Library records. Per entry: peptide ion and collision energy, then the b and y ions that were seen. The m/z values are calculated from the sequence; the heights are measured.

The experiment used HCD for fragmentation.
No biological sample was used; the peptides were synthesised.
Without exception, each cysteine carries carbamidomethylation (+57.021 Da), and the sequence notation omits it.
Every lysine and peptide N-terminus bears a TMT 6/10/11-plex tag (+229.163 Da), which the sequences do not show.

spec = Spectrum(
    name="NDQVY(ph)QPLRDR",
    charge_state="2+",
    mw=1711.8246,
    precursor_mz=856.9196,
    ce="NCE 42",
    peaks=[(175.119,60,"y1"),(290.146,17,"y2"),(344.213,38,"b1"),(459.240,100,"b2"),(587.299,42,"b3"),(656.384,3,"y5"),(686.367,33,"b4"),(712.350,8,"b9^2+"),(769.864,12,"b10^2+"),(929.397,10,"b5"),(1057.455,10,"b6"),(1254.599,5,"y9"),(1267.592,3,"b8")]
)

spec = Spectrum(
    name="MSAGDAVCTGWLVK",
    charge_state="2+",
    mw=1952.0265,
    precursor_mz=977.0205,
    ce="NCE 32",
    peaks=[(361.211,38,"b1"),(376.276,100,"y1"),(448.243,25,"b2"),(475.344,47,"y2"),(519.280,20,"b3"),(576.301,10,"b4"),(588.428,34,"y3"),(691.328,94,"b5"),(762.365,35,"b6"),(774.508,12,"y4"),(831.529,22,"y5"),(861.434,38,"b7"),(932.577,16,"y6"),(1021.464,13,"b8"),(1092.607,26,"y7"),(1122.512,8,"b9"),(1179.534,18,"b10"),(1191.676,9,"y8"),(1262.713,29,"y9"),(1365.613,15,"b11"),(1377.740,4,"y10"),(1434.761,9,"y11"),(1478.697,14,"b12"),(1505.798,5,"y12"),(1577.765,11,"b13"),(1592.830,10,"y13")]
)

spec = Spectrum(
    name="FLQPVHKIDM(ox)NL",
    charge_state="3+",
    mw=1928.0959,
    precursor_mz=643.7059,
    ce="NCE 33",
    peaks=[(246.145,7,"y2"),(377.239,7,"b1"),(393.180,10,"y3"),(476.284,20,"b6^2+"),(490.323,20,"b2"),(558.308,23,"y7^2+"),(618.381,100,"b3"),(621.291,7,"y5"),(654.913,53,"b7^2+"),(656.368,7,"y9^2+"),(711.455,13,"b8^2+"),(768.969,27,"b9^2+"),(814.502,37,"b5"),(978.549,13,"y6"),(1115.608,17,"y7")]
)

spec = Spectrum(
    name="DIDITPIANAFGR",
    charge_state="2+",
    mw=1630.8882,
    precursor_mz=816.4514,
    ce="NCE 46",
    peaks=[(175.119,26,"y1"),(232.140,8,"y2"),(345.197,82,"b1"),(379.209,10,"y3"),(450.246,11,"y4"),(458.281,13,"b2"),(564.289,4,"y5"),(573.308,100,"b3"),(635.326,5,"y6"),(686.392,19,"b4"),(748.410,1,"y7"),(787.440,20,"b5"),(845.463,10,"y8"),(884.493,2,"b6"),(946.510,2,"y9"),(997.577,2,"b7"),(1059.595,8,"y10"),(1174.621,2,"y11"),(1287.706,3,"y12")]
)

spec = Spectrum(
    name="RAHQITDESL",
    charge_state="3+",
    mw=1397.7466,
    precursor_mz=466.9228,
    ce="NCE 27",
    peaks=[(132.102,28,"y1"),(219.134,20,"y2"),(361.717,3,"b4^2+"),(418.259,6,"b5^2+"),(468.782,9,"b6^2+"),(526.296,52,"b7^2+"),(590.817,100,"b8^2+"),(634.333,75,"b9^2+")]
)